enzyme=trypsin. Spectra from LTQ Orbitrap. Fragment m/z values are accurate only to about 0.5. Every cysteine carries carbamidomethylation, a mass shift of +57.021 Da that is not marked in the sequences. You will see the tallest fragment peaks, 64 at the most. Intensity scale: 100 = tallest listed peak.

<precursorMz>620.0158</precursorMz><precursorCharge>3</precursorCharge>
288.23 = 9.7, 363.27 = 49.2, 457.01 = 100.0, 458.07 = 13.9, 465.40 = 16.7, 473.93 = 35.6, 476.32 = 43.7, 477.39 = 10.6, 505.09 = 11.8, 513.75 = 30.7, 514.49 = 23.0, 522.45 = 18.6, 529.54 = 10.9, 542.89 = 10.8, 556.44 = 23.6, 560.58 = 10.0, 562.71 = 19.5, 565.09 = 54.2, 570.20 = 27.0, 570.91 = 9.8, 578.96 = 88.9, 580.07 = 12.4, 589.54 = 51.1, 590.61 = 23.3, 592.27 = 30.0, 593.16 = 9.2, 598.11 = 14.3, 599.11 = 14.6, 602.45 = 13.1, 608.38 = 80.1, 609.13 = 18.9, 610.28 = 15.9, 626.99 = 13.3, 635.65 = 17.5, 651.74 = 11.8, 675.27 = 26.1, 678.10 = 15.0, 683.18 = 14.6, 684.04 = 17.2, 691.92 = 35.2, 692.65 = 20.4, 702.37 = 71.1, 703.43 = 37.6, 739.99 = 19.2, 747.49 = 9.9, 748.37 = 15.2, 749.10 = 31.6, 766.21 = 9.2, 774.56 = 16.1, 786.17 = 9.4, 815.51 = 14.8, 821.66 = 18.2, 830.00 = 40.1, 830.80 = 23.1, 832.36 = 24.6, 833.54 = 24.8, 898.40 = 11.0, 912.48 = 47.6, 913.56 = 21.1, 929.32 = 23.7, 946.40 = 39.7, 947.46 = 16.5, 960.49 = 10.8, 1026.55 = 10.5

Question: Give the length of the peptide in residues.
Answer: 16 residues in total.

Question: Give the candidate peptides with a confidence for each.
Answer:
  AQKVEFENPLILLSEK - 99%

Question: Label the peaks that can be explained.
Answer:
- 363.27: y3
- 476.32: y4
- 589.54: y5
- 702.37: y6
- 815.51: y7
- 912.48: y8
- 457.01: y8^2
- 766.21: y13^2
- 830.00: y14^2
- 556.44: b5
- 832.36: b7
- 946.40: b8
- 473.93: b8^2
- 522.45: b9^2
- 635.65: b11^2
- 691.92: b12^2
- 477.39: y4+i
- 590.61: y5+i
- 913.56: y8+i
- 947.46: b8+i